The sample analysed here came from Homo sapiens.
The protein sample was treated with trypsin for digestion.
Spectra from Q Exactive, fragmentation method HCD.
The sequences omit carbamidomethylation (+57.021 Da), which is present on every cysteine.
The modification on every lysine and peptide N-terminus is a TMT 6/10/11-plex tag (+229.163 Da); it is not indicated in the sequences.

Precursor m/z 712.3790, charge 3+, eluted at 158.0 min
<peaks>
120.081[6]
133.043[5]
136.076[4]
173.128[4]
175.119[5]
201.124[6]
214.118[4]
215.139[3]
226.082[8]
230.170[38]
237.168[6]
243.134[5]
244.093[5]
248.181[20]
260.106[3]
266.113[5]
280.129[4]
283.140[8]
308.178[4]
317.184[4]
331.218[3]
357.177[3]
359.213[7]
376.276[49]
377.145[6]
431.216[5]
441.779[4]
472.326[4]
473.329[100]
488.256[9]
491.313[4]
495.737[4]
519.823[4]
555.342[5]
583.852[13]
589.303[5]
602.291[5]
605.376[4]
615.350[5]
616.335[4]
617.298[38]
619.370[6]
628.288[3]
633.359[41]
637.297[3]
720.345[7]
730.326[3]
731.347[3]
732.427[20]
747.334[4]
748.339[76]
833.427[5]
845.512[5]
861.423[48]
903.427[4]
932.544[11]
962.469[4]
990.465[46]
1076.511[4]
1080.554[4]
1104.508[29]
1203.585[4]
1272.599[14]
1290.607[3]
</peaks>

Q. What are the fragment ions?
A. 376.276 = y1 +K, 473.329 = y2 +P, 237.168 = y2++, 633.359 = y3 +C, 317.184 = y3++, 732.427 = y4 +V, 845.512 = y5 +L, 932.544 = y6 +S, 359.213 = b1 +E, 488.256 = b2 +E, 617.298 = b3 +E, 748.339 = b4 +M, 861.423 = b5 +L, 990.465 = b6 +E, 1104.508 = b7 +N, 1203.585 = b8 +V, 1290.607 = b9 +S, 615.350 = y3-H2O, 616.335 = y3-NH3, 730.326 = b4-H2O, 1272.599 = b9-H2O, 331.218 = a1, 589.303 = a3, 720.345 = a4, 833.427 = a5, 962.469 = a6, 1076.511 = a7, 173.128 = int(SL-CO), 201.124 = int(SL), 214.118 = int(NV), 215.139 = int(LE-CO), 226.082 = int(EN-H2O), 243.134 = int(LE), 244.093 = int(EN), 260.106 = int(VC), 357.177 = int(LEN), 133.043 = immonium C(cam), 230.170 = tag ion

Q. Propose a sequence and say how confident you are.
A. EEEMLENVSLVCPK [near certain, 99%]

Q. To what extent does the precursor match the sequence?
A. Calc. m/z 712.3758, error +4.5 ppm.